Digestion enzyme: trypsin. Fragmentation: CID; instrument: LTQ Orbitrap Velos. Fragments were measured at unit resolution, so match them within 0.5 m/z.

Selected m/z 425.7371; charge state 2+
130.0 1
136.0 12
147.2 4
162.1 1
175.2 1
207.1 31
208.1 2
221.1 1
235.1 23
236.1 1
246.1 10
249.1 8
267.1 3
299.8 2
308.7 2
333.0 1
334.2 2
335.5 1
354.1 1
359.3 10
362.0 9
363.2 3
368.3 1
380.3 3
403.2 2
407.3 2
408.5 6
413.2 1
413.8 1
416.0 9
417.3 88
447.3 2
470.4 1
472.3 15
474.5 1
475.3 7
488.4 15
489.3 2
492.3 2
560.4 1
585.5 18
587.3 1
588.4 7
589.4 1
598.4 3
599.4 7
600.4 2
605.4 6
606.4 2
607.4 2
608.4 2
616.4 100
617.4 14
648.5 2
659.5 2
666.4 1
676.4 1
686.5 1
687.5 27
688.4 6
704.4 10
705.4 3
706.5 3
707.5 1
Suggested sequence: YAQELVK
Probability correct: 99%
Elemental formula: C39H63N9O12
Calculated mass: 849.4596 Da
Explained intensity: 58%
Backbone bonds with an ion: 6 of 6
Neutral mass: 849.460 Da
Peak identities: 147.2 (y1), 207.1 (a2), 235.1 (b2), 246.1 (y2), 299.8 (y5-H2O^2+), 308.7 (y5^2+), 359.3 (y3), 363.2 (b3), 475.3 (b4-NH3), 488.4 (y4), 489.3 (y4 iso1), 588.4 (b5-NH3), 589.4 (b5-NH3 iso1), 598.4 (y5-H2O), 599.4 (y5-NH3), 600.4 (y5-NH3 iso1), 605.4 (b5), 606.4 (b5 iso1), 616.4 (y5), 617.4 (y5 iso1), 687.5 (y6), 688.4 (y6 iso1), 704.4 (b6), 705.4 (b6 iso1)